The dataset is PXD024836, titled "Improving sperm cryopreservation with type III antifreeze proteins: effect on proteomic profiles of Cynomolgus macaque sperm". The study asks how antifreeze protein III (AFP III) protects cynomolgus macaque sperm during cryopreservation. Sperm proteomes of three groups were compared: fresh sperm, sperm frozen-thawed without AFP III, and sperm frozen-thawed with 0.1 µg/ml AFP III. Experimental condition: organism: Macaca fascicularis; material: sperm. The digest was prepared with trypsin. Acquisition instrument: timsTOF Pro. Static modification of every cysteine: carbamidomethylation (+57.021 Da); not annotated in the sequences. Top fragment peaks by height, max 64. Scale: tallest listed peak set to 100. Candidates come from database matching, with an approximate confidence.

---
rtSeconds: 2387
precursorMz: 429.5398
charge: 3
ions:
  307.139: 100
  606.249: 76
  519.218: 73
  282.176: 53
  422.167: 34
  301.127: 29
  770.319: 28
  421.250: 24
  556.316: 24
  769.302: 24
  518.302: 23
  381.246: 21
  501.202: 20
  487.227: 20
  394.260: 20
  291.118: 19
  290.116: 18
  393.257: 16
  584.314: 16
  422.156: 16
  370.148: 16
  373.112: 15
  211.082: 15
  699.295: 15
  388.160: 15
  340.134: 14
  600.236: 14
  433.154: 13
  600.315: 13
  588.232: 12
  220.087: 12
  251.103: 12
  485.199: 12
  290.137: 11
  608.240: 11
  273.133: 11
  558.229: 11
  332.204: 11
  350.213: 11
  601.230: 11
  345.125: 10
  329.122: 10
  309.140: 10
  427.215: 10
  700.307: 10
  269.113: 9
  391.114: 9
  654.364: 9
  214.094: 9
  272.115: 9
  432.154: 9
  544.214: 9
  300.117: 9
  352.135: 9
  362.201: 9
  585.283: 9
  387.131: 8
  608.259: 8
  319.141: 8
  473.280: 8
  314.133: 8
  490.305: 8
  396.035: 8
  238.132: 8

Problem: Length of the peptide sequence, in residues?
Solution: 11 amino acid residues.

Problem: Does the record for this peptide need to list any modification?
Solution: The answer is no.

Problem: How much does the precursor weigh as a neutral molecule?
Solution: Using (m/z − 1.00728) × 3, the mass is 1285.598 Da.

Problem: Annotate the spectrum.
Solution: y2 at 307.139; y5 at 606.249; y4 at 519.218; b3 at 282.176; y3 at 422.167; internal AIVH at 421.250; y6 at 769.302; b5 at 518.302; b4 at 381.246; y4-H2O at 501.202; internal VHYS at 487.227; y2-NH3 at 290.116; internal HYS-H2O at 370.148; internal PDC at 373.112; internal HYS at 388.160; y5-H2O at 588.232; internal IVH at 350.213; internal SPD at 300.117; a5 at 490.305

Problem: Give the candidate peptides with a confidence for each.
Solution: PAIVHYSPDCK (confidence 0.99)